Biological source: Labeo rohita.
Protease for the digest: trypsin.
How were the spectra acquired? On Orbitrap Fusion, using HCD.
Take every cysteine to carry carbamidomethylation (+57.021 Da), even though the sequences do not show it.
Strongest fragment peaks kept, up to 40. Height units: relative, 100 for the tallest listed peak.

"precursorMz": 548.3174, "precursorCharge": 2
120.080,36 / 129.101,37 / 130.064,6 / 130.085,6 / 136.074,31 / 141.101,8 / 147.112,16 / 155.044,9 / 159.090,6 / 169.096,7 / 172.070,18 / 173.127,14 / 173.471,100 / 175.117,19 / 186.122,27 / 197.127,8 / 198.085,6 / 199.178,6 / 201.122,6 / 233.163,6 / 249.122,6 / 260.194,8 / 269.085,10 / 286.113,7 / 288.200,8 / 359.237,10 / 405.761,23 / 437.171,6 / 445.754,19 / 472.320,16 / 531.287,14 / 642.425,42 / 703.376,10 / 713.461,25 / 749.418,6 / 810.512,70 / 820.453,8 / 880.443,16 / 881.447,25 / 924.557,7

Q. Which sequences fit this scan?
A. GNNPAGLLALR
Estimated confidence: secure, 99%
Not ruled out: none in contention

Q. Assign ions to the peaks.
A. y8+ (810.51), y6+ (642.43), y7+ (713.46), y8++ (405.76), y1+ (175.12), b2+ (172.07), y4+ (472.32), b3-NH3+ (269.09), y3+ (359.24), b2-NH3+ (155.04), y2+ (288.20), b3+ (286.11), y9+ (924.56), b5-NH3+ (437.17)

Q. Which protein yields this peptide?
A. Gamma-adducin isoform X1 (ROHU_012345, A0A498LDW5), residues 82 to 92; it is shared, with other genes numbering 1.

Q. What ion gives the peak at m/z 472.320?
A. That's y4+ at m/z 472.320, in other words the last 4 residues (LALR), charge 1+.